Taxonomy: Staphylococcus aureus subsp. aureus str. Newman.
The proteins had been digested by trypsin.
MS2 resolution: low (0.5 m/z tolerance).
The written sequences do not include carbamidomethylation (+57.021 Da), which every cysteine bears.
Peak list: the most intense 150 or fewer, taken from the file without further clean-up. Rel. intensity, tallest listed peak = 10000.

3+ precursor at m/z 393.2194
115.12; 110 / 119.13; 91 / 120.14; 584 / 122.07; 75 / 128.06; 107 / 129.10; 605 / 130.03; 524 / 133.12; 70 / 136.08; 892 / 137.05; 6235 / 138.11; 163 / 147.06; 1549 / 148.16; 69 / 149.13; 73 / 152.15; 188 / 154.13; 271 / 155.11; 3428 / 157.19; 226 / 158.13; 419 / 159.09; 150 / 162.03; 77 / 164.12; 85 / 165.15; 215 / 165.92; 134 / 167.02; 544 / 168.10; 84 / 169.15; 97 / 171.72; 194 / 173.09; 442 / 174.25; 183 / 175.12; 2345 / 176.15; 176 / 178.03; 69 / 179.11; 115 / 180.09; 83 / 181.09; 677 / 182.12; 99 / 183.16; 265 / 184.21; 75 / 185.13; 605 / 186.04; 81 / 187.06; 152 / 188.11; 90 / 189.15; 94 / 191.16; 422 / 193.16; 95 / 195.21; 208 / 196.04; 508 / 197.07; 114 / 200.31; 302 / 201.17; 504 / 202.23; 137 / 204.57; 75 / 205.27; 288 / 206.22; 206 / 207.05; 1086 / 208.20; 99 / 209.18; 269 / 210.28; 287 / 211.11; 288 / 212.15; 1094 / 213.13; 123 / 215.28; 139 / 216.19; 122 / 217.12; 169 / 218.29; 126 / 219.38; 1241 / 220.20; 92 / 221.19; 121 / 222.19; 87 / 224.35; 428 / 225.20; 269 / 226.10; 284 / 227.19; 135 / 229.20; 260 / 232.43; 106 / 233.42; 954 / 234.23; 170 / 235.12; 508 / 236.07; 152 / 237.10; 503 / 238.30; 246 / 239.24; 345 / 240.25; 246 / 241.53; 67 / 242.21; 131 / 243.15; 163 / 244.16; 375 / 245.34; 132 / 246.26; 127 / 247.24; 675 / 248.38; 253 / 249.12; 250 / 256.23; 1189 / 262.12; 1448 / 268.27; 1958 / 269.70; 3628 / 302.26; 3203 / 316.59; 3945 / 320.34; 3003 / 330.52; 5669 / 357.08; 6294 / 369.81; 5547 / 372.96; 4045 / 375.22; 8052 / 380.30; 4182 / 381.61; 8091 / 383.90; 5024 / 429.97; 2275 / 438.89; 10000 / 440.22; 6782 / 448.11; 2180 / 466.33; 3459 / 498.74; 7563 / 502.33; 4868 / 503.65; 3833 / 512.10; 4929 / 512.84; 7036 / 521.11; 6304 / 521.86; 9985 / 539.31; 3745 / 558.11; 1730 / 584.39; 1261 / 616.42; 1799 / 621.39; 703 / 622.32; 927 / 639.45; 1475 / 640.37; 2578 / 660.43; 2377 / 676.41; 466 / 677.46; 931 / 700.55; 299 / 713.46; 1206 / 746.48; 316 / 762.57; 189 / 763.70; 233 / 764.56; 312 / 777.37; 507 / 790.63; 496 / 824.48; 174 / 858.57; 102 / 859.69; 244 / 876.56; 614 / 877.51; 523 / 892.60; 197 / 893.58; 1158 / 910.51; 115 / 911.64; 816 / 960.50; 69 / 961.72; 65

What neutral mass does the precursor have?
Result 1176.636 Da; calc: (m/z − 1.00728) × 3.

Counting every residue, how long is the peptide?
Peptide length = 10 residues.

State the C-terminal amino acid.
K = lysine.

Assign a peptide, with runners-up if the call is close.
1. GR[+10.0083]TDVTHVFK[+8.0142] [99%]

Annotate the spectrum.
imm F (120.14) | y1-H2O+ (137.05) | y1+ (155.11) | b2-NH3+ (207.05) | b2+ (224.35) | y2+ (302.26) | y5++ (320.34) | y6++ (369.81) | b8-H2O++ (429.97) | b8++ (438.89) | b4+ (440.22) | b9++ (512.10) | b5+ (539.31) | b6-H2O+ or y5-NH3+ (622.32) | y5+ (639.45) | b6+ (640.37) | b7+ (777.37) | b8+ (876.56)

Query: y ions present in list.
y1, y2, y5 and y6.

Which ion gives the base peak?
Assignment for m/z 438.89: b8++, i.e. the first 8 residues (GRTDVTHV), charge 2+.